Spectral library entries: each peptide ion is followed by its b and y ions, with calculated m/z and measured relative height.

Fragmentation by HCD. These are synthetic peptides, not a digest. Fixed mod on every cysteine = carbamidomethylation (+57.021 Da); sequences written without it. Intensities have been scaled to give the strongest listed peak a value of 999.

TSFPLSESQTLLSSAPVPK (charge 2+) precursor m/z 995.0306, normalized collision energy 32
BEGIN PEAKS
147.113, int 70 y1
189.087, int 70 b2
244.166, int 999 y2
336.155, int 50 b3
343.234, int 30 y3
433.208, int 50 b4
440.287, int 380 y4
511.324, int 140 y5
546.292, int 30 b5
598.356, int 130 y6
633.324, int 20 b6
685.388, int 270 y7
798.472, int 220 y8
827.457, int 200 y16(2+)
900.991, int 50 y17(2+)
911.556, int 110 y9
1012.604, int 180 y10
1227.694, int 210 y12
1356.737, int 120 y13
1443.769, int 240 y14
1556.853, int 60 y15
1653.906, int 110 y16
END PEAKS

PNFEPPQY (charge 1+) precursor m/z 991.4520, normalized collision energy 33
BEGIN PEAKS
212.103, int 80 b2
310.140, int 30 y2
359.171, int 60 b3
407.193, int 220 y3
488.214, int 60 b4
504.245, int 999 y4
585.267, int 50 b5
810.378, int 20 b7
END PEAKS

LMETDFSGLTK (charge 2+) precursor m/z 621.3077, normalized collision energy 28
BEGIN PEAKS
147.113, int 30 y1
245.132, int 310 b2
248.160, int 70 y2
374.174, int 70 b3
418.266, int 60 y4
505.298, int 100 y5
564.766, int 50 y10(2+)
652.366, int 140 y6
767.393, int 150 y7
868.441, int 430 y8
997.484, int 999 y9
1128.524, int 190 y10
END PEAKS

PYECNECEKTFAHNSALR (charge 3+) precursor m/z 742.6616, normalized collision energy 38
BEGIN PEAKS
175.119, int 462 y1
261.123, int 611 b2
288.203, int 92 y2
349.191, int 203 y6(2+)
359.240, int 111 y3
384.709, int 92 y7(2+)
390.166, int 296 b3
446.272, int 315 y4
458.243, int 55 y8(2+)
508.767, int 55 y9(2+)
550.197, int 130 b4
560.315, int 703 y5
572.815, int 92 y10(2+)
637.336, int 55 y11(2+)
664.240, int 55 b5
697.374, int 888 y6
717.351, int 167 y12(2+)
768.411, int 814 y7
781.873, int 92 y13(2+)
793.282, int 74 b6
838.894, int 111 y14(2+)
915.480, int 869 y8
918.909, int 167 y15(2+)
983.431, int 148 y16(2+)
1016.527, int 999 y9
1064.962, int 111 y17(2+)
1144.622, int 333 y10
1273.665, int 185 y11
1433.695, int 167 y12
END PEAKS